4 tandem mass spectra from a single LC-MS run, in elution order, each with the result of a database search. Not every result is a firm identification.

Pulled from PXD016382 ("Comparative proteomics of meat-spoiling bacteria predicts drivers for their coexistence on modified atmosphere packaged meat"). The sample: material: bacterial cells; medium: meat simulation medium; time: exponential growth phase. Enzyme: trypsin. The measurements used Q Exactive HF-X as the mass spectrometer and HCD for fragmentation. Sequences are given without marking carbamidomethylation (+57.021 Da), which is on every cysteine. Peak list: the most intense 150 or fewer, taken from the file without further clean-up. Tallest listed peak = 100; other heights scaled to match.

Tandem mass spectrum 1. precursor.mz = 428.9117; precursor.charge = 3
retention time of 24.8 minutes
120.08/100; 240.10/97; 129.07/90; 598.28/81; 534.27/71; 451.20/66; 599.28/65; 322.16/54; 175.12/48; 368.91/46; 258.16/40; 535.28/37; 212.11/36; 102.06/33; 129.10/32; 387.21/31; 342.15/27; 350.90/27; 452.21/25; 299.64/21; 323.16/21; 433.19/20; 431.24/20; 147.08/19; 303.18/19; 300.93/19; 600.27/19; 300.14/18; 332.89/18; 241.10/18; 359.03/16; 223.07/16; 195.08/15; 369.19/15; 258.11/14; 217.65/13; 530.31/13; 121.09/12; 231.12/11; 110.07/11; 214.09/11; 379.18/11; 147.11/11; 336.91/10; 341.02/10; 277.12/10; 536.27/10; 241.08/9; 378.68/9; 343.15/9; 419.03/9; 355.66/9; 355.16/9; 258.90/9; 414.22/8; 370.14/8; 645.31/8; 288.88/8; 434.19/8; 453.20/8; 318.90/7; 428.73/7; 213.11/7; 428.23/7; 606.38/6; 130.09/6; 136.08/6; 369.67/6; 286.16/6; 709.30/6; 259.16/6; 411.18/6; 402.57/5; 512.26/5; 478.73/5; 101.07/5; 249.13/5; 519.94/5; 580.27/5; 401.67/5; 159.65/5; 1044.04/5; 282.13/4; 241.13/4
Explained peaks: none made
Proposed peptide: no peptide assigned

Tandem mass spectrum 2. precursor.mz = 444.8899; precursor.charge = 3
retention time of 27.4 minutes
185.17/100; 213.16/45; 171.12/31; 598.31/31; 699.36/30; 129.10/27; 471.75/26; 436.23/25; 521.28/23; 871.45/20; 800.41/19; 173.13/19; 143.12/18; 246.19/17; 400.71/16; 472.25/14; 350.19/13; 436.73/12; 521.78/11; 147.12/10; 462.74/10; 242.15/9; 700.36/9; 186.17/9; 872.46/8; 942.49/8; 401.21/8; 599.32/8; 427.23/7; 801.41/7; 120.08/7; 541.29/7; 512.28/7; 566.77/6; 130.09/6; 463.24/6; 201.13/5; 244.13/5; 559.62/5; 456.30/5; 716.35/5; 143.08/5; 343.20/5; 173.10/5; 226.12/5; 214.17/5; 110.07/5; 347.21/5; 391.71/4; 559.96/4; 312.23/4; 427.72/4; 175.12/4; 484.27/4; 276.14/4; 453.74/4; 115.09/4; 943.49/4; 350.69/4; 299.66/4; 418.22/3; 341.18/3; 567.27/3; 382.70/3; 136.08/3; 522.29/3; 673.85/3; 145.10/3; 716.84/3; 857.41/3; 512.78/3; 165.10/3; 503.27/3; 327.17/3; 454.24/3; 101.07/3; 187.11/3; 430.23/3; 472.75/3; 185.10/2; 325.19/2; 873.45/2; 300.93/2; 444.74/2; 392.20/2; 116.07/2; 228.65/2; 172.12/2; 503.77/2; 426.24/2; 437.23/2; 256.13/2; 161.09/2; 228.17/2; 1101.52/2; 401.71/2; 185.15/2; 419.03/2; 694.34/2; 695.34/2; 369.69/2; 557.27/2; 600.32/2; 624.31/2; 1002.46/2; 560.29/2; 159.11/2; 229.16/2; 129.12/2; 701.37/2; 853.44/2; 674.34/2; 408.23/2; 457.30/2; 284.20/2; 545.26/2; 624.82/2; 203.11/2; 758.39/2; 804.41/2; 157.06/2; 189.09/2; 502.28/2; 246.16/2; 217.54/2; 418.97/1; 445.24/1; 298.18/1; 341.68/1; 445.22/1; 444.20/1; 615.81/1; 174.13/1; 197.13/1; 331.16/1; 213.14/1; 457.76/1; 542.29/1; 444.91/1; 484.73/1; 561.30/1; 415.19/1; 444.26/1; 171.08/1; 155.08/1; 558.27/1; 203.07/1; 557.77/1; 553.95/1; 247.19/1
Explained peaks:
mz,ion
147.12,y1+
557.27,y5+
694.34,y6+
857.41,y7+
566.77,y9++
201.13,b2+
129.10,y1-H2O+
130.09,y1-NH3+
484.73,y8-NH3++
173.13,a2+
101.07,imm. Q
110.07,imm. H
120.08,imm. F
136.08,imm. Y
174.13,a2+ isotope
558.27,y5+ isotope
567.27,y9++ isotope
Proposed peptide: TVFQYHGSEHK (confidence 0.70) / none of these (confidence 0.30)

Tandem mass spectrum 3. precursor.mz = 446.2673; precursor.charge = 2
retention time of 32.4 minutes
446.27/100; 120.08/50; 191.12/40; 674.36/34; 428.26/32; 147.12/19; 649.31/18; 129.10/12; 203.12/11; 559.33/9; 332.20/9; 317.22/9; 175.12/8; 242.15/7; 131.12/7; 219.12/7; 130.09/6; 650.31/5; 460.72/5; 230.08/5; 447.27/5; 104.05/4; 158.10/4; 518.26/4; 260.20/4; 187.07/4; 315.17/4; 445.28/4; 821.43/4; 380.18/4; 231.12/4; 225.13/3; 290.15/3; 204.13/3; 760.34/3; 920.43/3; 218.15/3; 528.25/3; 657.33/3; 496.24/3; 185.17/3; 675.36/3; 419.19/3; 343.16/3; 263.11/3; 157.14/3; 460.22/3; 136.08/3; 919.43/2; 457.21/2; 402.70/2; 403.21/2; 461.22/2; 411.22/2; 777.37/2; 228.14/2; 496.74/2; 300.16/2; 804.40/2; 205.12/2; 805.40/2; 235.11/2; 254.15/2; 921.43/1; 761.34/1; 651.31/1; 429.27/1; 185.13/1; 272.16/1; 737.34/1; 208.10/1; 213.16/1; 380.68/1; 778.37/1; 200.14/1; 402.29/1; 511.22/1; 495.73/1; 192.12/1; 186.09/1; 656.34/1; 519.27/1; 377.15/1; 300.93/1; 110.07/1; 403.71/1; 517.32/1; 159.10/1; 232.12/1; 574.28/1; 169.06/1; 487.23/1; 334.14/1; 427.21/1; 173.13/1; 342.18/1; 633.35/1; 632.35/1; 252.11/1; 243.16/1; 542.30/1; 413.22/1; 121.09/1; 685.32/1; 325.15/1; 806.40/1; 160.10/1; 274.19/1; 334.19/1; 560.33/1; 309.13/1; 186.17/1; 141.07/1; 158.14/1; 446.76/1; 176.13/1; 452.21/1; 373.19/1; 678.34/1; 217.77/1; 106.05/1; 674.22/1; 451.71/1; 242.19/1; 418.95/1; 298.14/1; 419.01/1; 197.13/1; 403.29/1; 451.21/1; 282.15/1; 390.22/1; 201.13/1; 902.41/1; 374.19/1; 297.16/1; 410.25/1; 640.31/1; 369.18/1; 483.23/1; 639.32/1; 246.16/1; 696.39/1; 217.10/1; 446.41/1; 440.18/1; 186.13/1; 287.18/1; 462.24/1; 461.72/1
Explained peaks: none made
Proposed peptide: no reliable match

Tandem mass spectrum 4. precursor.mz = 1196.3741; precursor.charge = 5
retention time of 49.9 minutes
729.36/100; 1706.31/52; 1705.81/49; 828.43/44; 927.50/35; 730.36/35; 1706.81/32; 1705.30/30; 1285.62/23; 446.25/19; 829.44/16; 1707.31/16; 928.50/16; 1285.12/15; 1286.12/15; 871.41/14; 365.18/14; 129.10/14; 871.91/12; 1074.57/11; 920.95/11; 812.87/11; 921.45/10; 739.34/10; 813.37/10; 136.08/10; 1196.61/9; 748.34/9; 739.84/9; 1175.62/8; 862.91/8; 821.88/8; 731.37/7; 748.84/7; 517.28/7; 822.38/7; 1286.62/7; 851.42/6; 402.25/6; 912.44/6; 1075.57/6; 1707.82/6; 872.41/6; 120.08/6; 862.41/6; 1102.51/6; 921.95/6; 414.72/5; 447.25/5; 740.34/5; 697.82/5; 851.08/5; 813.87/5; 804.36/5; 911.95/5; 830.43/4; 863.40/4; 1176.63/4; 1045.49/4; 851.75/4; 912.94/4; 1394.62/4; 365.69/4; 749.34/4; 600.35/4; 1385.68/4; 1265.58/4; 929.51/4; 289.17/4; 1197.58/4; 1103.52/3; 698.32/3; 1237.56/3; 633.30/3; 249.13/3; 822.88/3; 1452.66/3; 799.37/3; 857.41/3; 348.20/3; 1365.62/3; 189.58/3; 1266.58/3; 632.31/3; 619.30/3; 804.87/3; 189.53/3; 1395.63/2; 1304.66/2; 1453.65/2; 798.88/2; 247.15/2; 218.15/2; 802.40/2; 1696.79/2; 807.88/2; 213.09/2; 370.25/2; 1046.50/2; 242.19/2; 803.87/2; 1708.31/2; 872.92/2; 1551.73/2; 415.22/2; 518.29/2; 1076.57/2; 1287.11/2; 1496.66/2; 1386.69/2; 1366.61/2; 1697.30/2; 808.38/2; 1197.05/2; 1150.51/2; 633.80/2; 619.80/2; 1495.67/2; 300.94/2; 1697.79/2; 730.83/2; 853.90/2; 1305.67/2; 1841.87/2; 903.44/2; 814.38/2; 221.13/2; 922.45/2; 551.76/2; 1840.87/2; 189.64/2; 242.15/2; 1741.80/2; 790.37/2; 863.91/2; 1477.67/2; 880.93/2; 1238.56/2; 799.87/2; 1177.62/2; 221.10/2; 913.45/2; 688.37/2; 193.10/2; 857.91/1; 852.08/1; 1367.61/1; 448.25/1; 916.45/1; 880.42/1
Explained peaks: none made
Proposed peptide: no confident match